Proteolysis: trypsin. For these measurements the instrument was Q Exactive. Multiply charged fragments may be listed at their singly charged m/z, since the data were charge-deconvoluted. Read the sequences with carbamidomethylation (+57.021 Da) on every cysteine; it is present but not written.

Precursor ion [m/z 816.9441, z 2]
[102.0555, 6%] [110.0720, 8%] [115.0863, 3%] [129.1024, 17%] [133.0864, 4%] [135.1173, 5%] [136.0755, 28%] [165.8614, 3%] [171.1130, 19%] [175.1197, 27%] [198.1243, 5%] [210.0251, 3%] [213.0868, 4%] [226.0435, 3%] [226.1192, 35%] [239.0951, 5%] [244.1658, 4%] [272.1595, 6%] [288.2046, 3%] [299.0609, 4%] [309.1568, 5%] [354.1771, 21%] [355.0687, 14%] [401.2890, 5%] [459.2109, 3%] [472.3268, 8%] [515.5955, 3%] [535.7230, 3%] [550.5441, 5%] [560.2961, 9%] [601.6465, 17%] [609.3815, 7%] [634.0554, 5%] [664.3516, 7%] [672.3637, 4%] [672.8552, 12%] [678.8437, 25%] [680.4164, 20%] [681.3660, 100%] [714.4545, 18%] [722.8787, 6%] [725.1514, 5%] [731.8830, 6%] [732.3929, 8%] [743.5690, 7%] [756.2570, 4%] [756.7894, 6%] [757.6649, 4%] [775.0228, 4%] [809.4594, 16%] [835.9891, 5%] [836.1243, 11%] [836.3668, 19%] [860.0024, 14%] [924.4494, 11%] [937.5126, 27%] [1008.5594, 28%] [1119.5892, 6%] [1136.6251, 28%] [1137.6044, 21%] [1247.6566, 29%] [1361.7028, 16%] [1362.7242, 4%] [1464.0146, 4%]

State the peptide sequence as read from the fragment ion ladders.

The precursor at m/z 816.9441, charge 2+, has a neutral mass of 1631.874 Da.

Start at 19.018 (water plus a proton) and follow the y series from the C-terminus:
y1 175.1197: +156.1019 = R
y2 288.2046: +113.0849 = L/I
y3 401.2890: +113.0844 = L/I
y4 472.3268: +71.0378 = A
y5 609.3815: +137.0547 = H
y6 680.4164: +71.0349 = A
y7 809.4594: +129.0430 = E
y8 937.5126: +128.0532 = Q
y9 1008.5594: +71.0468 = A
y10 1136.6251: +128.0657 = Q
The whole peptide (MH+) lies 496.26 above the last y ion, matching an open gap

The b-ion series, read from the N-terminus, with a start of 1.007 (one proton):
b2 171.1130: +170.1057 = a mass that would fit A + V, or G + L/I
b3 272.1595: +101.0465 = T

Across the two ladders, b 272.1595 to the complement of y 1136.6251: 225.10 = a mass that would fit P + Q

That gives {170.1057}T{225.10}QAQEAHALLR; these steps do not settle the rest. Each L may be isoleucine.

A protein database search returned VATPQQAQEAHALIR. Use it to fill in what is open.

Gap 170.1057 -> VA (170.106)
Gap 225.10 -> PQ (225.111)
Peptide mass: 1631.874 Da (calculated).

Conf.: very high
Assigned peaks:
- y1, 175.1197
- y2, 288.2046
- y3, 401.2890
- y4, 472.3268
- y5, 609.3815
- y6, 680.4164
- y7, 809.4594
- y8, 937.5126
- y9, 1008.5594
- y10, 1136.6251
- y12, 1361.7028
- y12^2, 681.3660
- y13^2, 731.8830
- b2, 171.1130
- b3, 272.1595
- y10-17, 1119.5892
- y10-17^2, 560.2961
- y11-17, 1247.6566
- y12-18^2, 672.3637
- y12-17^2, 672.8552
- y13-18^2, 722.8787
- b13-18^2, 664.3516
- a3, 244.1658
- int(PQ-28), 198.1243
- int(PQ), 226.1192
- int(PQQ), 354.1771
- imm E, 102.0555
- imm H, 110.0720